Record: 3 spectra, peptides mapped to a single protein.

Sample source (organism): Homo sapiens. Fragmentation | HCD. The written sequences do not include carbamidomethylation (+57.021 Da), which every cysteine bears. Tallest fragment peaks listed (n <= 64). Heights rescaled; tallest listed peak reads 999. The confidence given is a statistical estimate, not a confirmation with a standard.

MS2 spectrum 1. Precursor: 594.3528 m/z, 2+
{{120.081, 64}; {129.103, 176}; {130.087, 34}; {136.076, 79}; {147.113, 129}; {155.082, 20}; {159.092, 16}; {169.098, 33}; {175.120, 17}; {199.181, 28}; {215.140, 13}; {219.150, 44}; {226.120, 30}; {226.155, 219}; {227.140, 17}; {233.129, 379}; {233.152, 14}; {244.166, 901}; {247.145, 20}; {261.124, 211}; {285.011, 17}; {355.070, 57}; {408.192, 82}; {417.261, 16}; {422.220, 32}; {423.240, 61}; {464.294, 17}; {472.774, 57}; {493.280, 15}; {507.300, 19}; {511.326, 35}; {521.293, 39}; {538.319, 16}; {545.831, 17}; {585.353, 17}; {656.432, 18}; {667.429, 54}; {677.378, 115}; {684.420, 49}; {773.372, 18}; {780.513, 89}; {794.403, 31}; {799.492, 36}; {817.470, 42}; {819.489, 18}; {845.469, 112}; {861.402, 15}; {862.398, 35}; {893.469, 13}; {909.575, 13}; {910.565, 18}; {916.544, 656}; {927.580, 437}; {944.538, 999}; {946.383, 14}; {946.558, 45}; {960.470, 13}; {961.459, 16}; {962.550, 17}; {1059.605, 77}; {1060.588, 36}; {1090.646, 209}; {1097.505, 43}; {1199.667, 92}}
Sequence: PYFIRPAVPK (99%)
Fragment matches:
147.113	y1
244.166	y2
511.326	y5
667.429	y6
780.513	y7
927.580	y8
464.294	y8 2+
1090.646	y9
545.831	y9 2+
261.124	b2
408.192	b3
677.378	b5
845.469	b7
423.240	b7 2+
944.538	b8
472.774	b8 2+
129.103	y1-H2O
130.087	y1-NH3
226.155	y2-H2O
227.140	y2-NH3
233.129	a2
817.470	a7
916.544	a8
585.353	parent-H2O 2+
169.098	int(PA)
417.261	int(FIR)
120.081	immonium F
136.076	immonium Y

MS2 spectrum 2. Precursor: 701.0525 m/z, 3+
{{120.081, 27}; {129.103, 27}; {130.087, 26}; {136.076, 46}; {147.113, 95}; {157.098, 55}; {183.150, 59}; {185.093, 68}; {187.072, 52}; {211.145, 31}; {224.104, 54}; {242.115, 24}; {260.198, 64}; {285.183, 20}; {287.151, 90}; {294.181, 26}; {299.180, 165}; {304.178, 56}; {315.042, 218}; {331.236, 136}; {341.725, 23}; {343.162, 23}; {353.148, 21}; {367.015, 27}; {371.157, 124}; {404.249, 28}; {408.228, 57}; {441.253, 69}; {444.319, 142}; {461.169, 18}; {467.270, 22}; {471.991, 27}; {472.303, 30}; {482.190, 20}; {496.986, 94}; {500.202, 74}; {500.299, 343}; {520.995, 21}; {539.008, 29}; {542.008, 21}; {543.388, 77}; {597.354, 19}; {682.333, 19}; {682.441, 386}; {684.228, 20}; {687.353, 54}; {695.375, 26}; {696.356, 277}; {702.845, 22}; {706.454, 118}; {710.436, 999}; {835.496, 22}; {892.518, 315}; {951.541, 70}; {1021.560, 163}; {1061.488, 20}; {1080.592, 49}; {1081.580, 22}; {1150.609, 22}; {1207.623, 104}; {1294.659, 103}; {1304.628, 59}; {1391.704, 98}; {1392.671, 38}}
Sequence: FRPVPLPSGEEGEYVLALK (99%)
Fragment matches:
147.113	y1
260.198	y2
331.236	y3
444.319	y4
543.388	y5
706.454	y6
835.496	y7
892.518	y8
1021.560	y9
1150.609	y10
1207.623	y11
1294.659	y12
1391.704	y13
696.356	y13 2+
304.178	b2
500.299	b4
597.354	b5
299.180	b5 2+
710.436	b6
404.249	b7 2+
951.541	b9
1080.592	b10
129.103	y1-H2O
130.087	y1-NH3
687.353	y13-H2O 2+
287.151	b2-NH3
467.270	b9-H2O 2+
472.303	a4
682.441	a6
695.375	parent-NH3 3+
157.098	int(PS-CO)
183.150	int(PL-CO)
185.093	int(PS)
187.072	int(GE)
211.145	int(PL)
224.104	int(PSG-H2O)
242.115	int(PSG)
294.181	int(PVP)
371.157	int(PSGE)
500.202	int(PSGEE)
120.081	immonium F
136.076	immonium Y

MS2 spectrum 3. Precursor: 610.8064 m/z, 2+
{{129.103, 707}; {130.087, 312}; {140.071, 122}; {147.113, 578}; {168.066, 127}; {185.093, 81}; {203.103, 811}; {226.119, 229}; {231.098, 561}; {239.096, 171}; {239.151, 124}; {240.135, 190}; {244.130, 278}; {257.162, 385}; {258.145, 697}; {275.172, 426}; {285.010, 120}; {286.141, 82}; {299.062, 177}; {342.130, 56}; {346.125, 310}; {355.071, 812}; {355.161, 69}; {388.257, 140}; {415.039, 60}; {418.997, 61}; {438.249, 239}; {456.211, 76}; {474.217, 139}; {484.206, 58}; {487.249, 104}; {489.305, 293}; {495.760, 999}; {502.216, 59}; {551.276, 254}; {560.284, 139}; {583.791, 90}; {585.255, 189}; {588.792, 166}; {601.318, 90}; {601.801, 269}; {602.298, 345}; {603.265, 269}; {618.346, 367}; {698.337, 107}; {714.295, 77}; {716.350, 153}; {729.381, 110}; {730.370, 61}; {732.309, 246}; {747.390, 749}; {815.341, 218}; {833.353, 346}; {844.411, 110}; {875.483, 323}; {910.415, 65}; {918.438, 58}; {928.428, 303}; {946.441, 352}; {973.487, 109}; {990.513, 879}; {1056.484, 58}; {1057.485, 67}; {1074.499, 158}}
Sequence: TEDKEETIQK (99%)
Fragment matches:
147.113	y1
275.172	y2
388.257	y3
489.305	y4
618.346	y5
747.390	y6
875.483	y7
438.249	y7 2+
990.513	y8
495.760	y8 2+
560.284	y9 2+
231.098	b2
346.125	b3
474.217	b4
603.265	b5
732.309	b6
833.353	b7
946.441	b8
1074.499	b9
129.103	y1-H2O
130.087	y1-NH3
257.162	y2-H2O
258.145	y2-NH3
601.318	y5-NH3
729.381	y6-H2O
730.370	y6-NH3
973.487	y8-NH3
487.249	y8-NH3 2+
551.276	y9-H2O 2+
456.211	b4-H2O
585.255	b5-H2O
714.295	b6-H2O
815.341	b7-H2O
928.428	b8-H2O
1056.484	b9-H2O
203.103	a2
918.438	a8
601.801	parent-H2O 2+
602.298	parent-NH3 2+
244.130	int(DK)
502.216	int(EDKE)
1057.485	b9-H2O iso1

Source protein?
DNA-directed RNA polymerase III subunit RPC7-like (POLR3GL, Q9BT43).

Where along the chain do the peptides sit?
FRPVPLPSGEEGEYVLALK (46-64), PYFIRPAVPK (75-84), TEDKEETIQK (141-150).

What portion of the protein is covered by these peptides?
39 out of 218 residues (18%).